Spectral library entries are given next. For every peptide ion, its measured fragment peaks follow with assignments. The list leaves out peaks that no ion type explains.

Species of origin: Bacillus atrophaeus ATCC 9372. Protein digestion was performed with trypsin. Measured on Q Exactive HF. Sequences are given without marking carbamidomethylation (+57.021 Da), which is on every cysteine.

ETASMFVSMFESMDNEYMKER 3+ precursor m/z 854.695
| 1302.542 | 1000 | <y10>
| 898.866 | 836 | <y14(2+)>
| 1431.585 | 665 | <y11>
| 371.155 | 651 | <b4-18>
| 969.444 | 565 | <y7>
| 1578.653 | 564 | <y12>
| 1084.469 | 516 | <y8>
| 1021.936 | 503 | <y16(2+)>
| 948.399 | 482 | <y15(2+)>
| 213.087 | 456 | <b2-18>
| 1215.506 | 415 | <y9>
| 789.829 | 409 | <y12(2+)>
| 1796.729 | 354 | <y14>
| 219.079 | 313 | <internal SM>
| 366.146 | 299 | <internal SMF>
| 726.359 | 285 | <y5>
| 502.195 | 282 | <b5-18>
| 284.123 | 275 | <b3-18>
| 563.296 | 248 | <y4>
| 203.102 | 233 | <a2>
| 432.256 | 224 | <y3>
| 279.115 | 221 | <internal MF>
| 251.121 | 209 | <internal MF-28>
| 277.117 | 209 | <internal FE>
| 231.097 | 200 | <b2>
| 304.160 | 182 | <y2>
| 334.174 | 177 | <internal FVS>
| 219.149 | 170 | <internal FV-28>
| 651.772 | 169 | <y10(2+)>
| 191.084 | 169 | <internal SM-28>
| 1709.691 | 154 | <y13>
| 649.259 | 151 | <b6-18>
| 1087.456 | 140 | <y17(2+)>
| 1285.519 | 138 | <y10-17>
| 465.214 | 135 | <internal SMFV>
| 1414.564 | 132 | <y11-17>
| 1413.576 | 132 | <y11-18>
| 247.143 | 124 | <internal FV>
| 316.165 | 122 | <internal FVS-18>
| 495.186 | 120 | <internal SMFE>
Estimated confidence: secure

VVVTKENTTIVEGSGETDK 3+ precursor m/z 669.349
| 693.304 | 1000 | <y7>
| 822.347 | 894 | <y8>
| 921.416 | 880 | <y9>
| 171.149 | 809 | <a2>
| 199.144 | 701 | <b2>
| 954.523 | 304 | <b9-18>
| 804.337 | 262 | <y8-18>
| 1034.504 | 242 | <y10>
| 972.536 | 235 | <b9>
| 363.186 | 227 | <y3>
| 549.250 | 211 | <y5>
| 904.442 | 197 | <y17(2+)>
| 201.123 | 183 | <internal VT>
| 636.283 | 180 | <y6>
| 477.767 | 158 | <b9-18(2+)>
| 1085.619 | 121 | <b10>
| 229.118 | 106 | <internal VE>
| 298.212 | 90 | <b3>
| 1067.596 | 90 | <b10-18>
| 1135.542 | 74 | <y11>
| 262.139 | 71 | <y2>
| 871.482 | 69 | <b8>
| 854.911 | 64 | <y16(2+)>
| 895.936 | 63 | <y17-17(2+)>
| 853.477 | 59 | <b8-18>
| 147.113 | 59 | <y1>
| 1350.625 | 55 | <y13>
| 230.150 | 53 | <internal TK>
| 895.436 | 50 | <y17-18(2+)>
| 486.773 | 44 | <b9(2+)>
| 903.401 | 44 | <y9-18>
| 534.305 | 41 | <b10-18(2+)>
| 458.263 | 41 | <internal VTKE>
| 656.395 | 39 | <b6>
| 1479.660 | 37 | <y14>
Estimated confidence: secure

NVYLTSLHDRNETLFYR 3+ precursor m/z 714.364
| 964.486 | 1000 | <y15(2+)>
| 186.123 | 623 | <a2>
| 882.955 | 389 | <y14(2+)>
| 826.410 | 326 | <y13(2+)>
| 214.118 | 241 | <b2>
| 175.118 | 161 | <y1>
| 682.343 | 154 | <y5-17>
| 775.883 | 145 | <y12(2+)>
| 956.462 | 119 | <y15-17(2+)+i>
| 874.428 | 100 | <y14-17(2+)>
| 377.176 | 86 | <b3>
| 243.131 | 82 | <y3(2+)>
| 699.380 | 64 | <y5>
| 955.960 | 59 | <y15-17(2+)>
| 732.370 | 45 | <y11(2+)>
| 215.138 | 43 | <internal LT>
Estimated confidence: secure

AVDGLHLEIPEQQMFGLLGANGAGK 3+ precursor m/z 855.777
| 948.515 | 1000 | <b9>
| 574.291 | 663 | <y7>
| 687.376 | 484 | <y8>
| 857.483 | 454 | <y10>
| 835.430 | 427 | <b8>
| 1004.550 | 417 | <y11>
| 355.160 | 274 | <internal PEQ>
| 483.217 | 265 | <internal PEQQ>
| 1135.588 | 234 | <y12>
| 446.236 | 169 | <y5>
| 715.868 | 168 | <b13(2+)>
| 517.271 | 141 | <y6>
| 227.103 | 131 | <internal PE>
| 1174.594 | 128 | <b11>
| 800.455 | 115 | <y9>
| 1302.654 | 111 | <b12>
| 332.193 | 110 | <y4>
| 204.135 | 109 | <y2>
| 593.307 | 108 | <b6>
| 781.375 | 105 | <b14(2+)>
| 706.382 | 102 | <b7>
| 883.440 | 79 | <b16(2+)>
| 199.106 | 62 | <internal PE-28>
| 1430.730 | 57 | <b13>
| 258.145 | 55 | <a3>
| 318.180 | 52 | <internal FGL>
| 257.125 | 46 | <internal QQ>
| 651.836 | 46 | <b12(2+)>
| 706.860 | 45 | <b13-18(2+)>
| 840.458 | 44 | <y10-17>
| 557.259 | 42 | <y7-17>
Estimated confidence: secure